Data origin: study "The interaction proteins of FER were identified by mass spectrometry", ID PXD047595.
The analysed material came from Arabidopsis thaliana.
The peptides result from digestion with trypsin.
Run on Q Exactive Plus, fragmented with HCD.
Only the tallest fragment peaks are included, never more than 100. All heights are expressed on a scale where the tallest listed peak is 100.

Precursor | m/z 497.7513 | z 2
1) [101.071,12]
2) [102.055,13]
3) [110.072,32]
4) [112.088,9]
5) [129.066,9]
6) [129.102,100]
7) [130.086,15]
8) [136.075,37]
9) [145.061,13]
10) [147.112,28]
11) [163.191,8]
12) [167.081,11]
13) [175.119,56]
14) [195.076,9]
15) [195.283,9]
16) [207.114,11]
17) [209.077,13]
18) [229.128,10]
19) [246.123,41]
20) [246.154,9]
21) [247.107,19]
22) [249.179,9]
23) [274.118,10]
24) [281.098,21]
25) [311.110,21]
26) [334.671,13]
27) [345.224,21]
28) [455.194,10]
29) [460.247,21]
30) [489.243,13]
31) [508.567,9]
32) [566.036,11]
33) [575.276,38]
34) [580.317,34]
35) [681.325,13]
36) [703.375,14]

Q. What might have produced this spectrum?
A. QYKDDVAR
Estimated confidence: high
Not ruled out: none in contention

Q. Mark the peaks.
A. 175.119 (y1), 246.154 (y2), 345.224 (y3), 460.247 (y4), 575.276 (y5), 703.375 (y6), 229.128 (y2-NH3), 274.118 (b2-H2O), 101.071 (a1), 489.243 (precursor-NH3++), 112.088 (immonium R-NH3), 136.075 (immonium Y)